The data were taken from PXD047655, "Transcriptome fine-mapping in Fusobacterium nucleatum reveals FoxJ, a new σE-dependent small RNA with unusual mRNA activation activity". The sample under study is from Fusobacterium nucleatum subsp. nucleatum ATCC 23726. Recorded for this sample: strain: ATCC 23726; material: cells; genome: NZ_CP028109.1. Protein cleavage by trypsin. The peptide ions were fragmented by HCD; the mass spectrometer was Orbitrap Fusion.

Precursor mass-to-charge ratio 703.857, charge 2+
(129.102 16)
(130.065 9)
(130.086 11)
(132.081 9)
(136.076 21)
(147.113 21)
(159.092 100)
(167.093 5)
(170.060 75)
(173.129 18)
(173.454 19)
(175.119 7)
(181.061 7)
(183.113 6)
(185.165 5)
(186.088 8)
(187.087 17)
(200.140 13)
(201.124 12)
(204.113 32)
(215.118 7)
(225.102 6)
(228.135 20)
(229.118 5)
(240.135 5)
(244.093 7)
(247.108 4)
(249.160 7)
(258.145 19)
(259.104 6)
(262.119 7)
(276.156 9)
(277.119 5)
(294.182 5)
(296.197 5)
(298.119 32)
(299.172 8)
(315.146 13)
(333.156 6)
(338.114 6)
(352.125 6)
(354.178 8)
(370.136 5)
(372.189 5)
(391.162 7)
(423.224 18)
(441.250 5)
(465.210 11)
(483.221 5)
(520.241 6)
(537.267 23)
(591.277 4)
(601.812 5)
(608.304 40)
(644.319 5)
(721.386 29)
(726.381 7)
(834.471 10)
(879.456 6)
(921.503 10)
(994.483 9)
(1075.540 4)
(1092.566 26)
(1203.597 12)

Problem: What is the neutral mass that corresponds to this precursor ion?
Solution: Computed: 1405.699 Da. Method: (m/z − 1.00728) × 2.

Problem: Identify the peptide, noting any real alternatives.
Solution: WQGNSIIANFEK
Probability correct: 99%
Runners-up: nothing close

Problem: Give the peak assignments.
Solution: {"y1": 147.11, "y2": 276.16, "y3": 423.22, "y4": 537.27, "y5": 608.30, "y6": 721.39, "y7": 834.47, "y8": 921.50, "y10": 1092.57, "b2": 315.15, "y1-H2O": 129.10, "y1-NH3": 130.09, "y2-H2O": 258.15, "y4-NH3": 520.24, "y5-NH3": 591.28, "y10-NH3": 1075.54, "y11-NH3": 1203.60, "y11-H2O++": 601.81, "b2-NH3": 298.12, "int SI-CO": 173.13, "int SI-H2O": 183.11, "int QG": 186.09, "int SI": 201.12, "int GNS": 259.10, "int NF": 262.12, "int FE": 277.12, "int IAN": 299.17, "int ANF": 333.16, "int GNSI": 372.19, "int NFE": 391.16, "immonium W": 159.09}

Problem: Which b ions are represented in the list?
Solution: b2.

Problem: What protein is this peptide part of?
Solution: Uncharacterized protein (HMPREF0397_1321, D5RDN6), residues 473 to 484.